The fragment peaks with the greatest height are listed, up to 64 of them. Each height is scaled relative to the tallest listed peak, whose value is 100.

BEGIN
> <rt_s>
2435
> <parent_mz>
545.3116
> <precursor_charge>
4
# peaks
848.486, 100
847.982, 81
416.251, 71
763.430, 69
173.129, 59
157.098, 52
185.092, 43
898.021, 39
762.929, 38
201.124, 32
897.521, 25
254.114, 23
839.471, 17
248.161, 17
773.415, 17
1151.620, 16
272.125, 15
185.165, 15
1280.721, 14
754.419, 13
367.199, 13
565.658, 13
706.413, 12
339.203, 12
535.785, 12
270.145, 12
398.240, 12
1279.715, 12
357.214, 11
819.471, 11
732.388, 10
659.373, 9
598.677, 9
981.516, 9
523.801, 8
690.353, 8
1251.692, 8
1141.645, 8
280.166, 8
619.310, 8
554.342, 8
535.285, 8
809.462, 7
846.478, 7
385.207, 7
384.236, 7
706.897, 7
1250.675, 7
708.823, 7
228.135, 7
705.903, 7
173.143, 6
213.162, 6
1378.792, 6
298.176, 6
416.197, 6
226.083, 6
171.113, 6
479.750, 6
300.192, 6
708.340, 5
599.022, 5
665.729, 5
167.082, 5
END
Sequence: SPSLVGINLRPGTLNDKPATK 99%
Mods: none; Explained intensity: 81%; Bond coverage: 11 of 20; Species: Gibberella zeae; Precursor neutral mass: 2177.217 Da
Fragment matches: {"y2": 248.161, "y4": 416.251, "y6": 659.373, "y7": 773.415, "y13^2": 705.903, "y14^2": 762.929, "y15^2": 819.471, "y16^2": 847.982, "y16^3": 565.658, "y17^2": 897.521, "y17^3": 598.677, "b2": 185.092, "b3": 272.125, "b4": 385.207, "y4-18": 398.240, "y12-18": 1279.715, "y14-17^2": 754.419, "y16-17^2": 839.471, "b2-18": 167.082, "b3-18": 254.114, "b4-18": 367.199, "a2": 157.098, "a4": 357.214, "GI internal": 171.113, "SL-28 internal": 173.129, "LV-28 internal": 185.165, "SL internal": 201.124, "LV internal": 213.162, "IN internal": 228.135, "PAT internal": 270.145, "PSL-18 internal": 280.166, "PSL internal": 298.176, "SLV internal": 300.192, "NLR internal": 384.236, "y14^2+i": 763.430, "y16^2+i": 848.486, "y17^2+i": 898.021, "y12-18+i": 1280.721}

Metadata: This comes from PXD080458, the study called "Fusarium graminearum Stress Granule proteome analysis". The sample was prepared from Fusarium graminearum. Experimental condition: extract: stress granule-enriched fraction. The protease here was trypsin. Note that the instrument was Q Exactive.